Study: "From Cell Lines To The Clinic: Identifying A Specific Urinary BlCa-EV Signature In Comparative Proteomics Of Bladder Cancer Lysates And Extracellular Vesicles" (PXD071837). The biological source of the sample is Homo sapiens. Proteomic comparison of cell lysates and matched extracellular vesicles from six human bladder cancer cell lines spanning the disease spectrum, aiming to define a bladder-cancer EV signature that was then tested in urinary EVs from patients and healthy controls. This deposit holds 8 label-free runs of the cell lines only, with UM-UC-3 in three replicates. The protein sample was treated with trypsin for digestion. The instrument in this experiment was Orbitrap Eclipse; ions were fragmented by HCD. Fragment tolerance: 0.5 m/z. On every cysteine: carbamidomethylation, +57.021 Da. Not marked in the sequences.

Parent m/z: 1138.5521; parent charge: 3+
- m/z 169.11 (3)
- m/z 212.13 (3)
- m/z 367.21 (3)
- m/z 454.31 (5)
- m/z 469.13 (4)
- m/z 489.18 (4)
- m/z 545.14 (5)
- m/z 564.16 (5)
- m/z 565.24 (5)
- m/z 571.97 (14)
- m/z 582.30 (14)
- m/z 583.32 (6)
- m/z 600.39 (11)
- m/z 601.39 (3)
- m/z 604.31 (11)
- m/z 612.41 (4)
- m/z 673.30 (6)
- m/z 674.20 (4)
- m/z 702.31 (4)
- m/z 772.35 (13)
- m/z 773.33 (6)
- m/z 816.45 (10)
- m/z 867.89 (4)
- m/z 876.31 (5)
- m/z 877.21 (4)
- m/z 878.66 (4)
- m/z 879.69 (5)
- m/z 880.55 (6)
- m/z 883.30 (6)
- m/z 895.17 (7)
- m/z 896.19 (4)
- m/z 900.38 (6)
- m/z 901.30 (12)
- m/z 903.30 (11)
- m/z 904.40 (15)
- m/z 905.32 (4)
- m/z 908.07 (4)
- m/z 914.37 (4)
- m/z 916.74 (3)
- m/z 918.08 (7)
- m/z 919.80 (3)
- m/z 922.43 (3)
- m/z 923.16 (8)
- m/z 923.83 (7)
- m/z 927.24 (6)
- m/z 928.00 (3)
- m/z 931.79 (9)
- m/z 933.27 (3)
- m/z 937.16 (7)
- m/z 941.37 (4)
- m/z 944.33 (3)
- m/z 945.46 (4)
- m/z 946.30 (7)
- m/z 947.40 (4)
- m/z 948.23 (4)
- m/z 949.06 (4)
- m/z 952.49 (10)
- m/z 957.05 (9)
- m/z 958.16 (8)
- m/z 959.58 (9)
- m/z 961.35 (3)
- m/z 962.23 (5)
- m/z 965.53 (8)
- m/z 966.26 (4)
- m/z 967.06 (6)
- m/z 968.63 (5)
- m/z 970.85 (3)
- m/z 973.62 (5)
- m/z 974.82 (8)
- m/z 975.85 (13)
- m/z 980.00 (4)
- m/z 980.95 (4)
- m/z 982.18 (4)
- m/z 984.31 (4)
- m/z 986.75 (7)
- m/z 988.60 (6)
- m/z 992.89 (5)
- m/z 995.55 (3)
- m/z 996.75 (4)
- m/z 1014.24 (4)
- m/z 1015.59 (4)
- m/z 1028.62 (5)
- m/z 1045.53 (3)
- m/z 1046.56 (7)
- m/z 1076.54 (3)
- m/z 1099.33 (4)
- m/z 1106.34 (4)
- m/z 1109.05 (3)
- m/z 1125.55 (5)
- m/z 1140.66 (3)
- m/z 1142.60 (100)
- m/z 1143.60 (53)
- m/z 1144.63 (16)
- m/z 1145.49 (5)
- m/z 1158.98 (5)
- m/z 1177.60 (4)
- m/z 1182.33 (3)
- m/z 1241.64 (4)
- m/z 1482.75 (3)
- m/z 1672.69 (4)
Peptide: ALSQTVPSSGTN(deam)GVSLPADCTGAVPAASPDTAAWR (confidence 0.85)
Modified residues: deamidation on N12
Chemical formula: C144H229N41O53S
Precursor error: +4.1 ppm
Matched intensity: 33%
Cleavages seen: 7 of 34
Protein match: Ran-binding protein 3 (RANBP3, Q9H6Z4)
Residues: 184-218
Species: Homo sapiens
Residues whose order the peaks leave open: A1-V6, P7-A23, P29-D30, T31-R35
Explained peaks:
m/z 571.97: y11++
m/z 582.30: b6-H2O
m/z 600.39: b6
m/z 601.39: b6 M+1
m/z 604.31: y5
m/z 816.45: y7
m/z 903.30: y8
m/z 1045.53: y10
m/z 1125.55: y11-NH3
m/z 1142.60: y11
m/z 1143.60: y11 M+1
m/z 1241.64: y12